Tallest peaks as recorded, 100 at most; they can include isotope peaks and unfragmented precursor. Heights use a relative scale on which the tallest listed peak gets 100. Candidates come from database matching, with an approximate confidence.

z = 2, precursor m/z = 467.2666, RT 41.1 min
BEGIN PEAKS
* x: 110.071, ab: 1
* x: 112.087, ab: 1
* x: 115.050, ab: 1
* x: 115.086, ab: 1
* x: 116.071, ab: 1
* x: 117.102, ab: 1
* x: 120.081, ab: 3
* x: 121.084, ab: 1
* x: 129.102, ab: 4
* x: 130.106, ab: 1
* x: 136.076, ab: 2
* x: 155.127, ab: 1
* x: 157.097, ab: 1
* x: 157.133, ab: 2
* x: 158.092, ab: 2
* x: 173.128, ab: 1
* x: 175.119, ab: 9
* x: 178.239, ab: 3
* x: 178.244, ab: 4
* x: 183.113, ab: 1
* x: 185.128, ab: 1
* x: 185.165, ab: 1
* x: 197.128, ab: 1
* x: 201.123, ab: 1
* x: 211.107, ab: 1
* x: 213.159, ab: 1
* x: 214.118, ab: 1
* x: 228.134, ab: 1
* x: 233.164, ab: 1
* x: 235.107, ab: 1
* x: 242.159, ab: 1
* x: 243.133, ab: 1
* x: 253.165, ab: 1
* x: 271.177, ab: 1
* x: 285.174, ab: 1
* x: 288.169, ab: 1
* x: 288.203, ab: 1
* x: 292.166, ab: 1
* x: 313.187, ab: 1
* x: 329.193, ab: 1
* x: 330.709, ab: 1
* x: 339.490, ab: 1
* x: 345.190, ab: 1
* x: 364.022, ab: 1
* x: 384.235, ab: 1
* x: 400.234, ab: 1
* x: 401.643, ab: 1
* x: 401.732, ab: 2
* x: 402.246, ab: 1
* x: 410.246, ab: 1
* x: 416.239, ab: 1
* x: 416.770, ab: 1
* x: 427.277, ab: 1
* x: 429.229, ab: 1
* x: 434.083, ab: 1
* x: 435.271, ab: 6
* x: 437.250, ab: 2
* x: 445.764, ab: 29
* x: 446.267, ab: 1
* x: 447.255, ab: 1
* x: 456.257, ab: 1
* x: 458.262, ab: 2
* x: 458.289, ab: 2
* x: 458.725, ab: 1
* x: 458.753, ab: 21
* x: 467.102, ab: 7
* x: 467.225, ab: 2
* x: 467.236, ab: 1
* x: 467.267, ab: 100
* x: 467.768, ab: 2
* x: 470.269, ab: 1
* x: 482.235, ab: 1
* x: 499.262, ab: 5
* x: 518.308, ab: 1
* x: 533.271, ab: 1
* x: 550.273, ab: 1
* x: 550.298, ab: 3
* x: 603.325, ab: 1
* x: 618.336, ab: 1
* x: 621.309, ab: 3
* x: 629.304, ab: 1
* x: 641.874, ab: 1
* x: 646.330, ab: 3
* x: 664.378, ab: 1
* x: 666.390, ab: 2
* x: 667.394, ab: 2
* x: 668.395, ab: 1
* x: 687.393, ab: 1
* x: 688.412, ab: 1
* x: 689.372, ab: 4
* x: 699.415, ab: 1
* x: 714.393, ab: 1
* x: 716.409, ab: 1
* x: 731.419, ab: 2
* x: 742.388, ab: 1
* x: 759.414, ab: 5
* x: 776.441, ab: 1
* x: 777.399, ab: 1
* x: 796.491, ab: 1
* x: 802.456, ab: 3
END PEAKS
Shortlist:
1) [+43.0058]-ALRDFLR - 85%
Elemental formula: C41H68N14O11 | Theoretical neutral mass: 932.5192 Da | Error: -0.6 ppm | Backbone bonds with an ion: 6 of 6 | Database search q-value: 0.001 | Observed mass: 932.519 Da
Ion assignments:
112.087: R-NH3 immonium
115.050: b(1)
120.081: F immonium
121.084: F immonium M+1
158.092: y(1)-NH3
175.119: y(1)
228.134: b(2)
271.177: y(2)-NH3
288.203: y(2)
345.190: y(5)-NH3 2+
384.235: b(3)
401.732: y(6)-NH3 2+
410.246: y(6) 2+
435.271: y(3)
458.262: p-H2O 2+
458.753: p-NH3 2+
467.267: p 2+
467.768: p 2+ M+1
482.235: b(4)-NH3
499.262: b(4)
533.271: y(4)-NH3
550.298: y(4)
618.336: a(5)
629.304: b(5)-NH3
646.330: b(5)
689.372: y(5)-NH3
731.419: a(6)
742.388: b(6)-NH3
759.414: b(6)
802.456: y(6)-NH3

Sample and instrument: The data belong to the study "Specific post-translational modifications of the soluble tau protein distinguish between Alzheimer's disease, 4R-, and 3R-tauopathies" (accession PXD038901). The sample was obtained from Homo sapiens. Sample conditions: material: post mortem brain cortex. Digestion: trypsin. Setup: Orbitrap Fusion Lumos, HCD.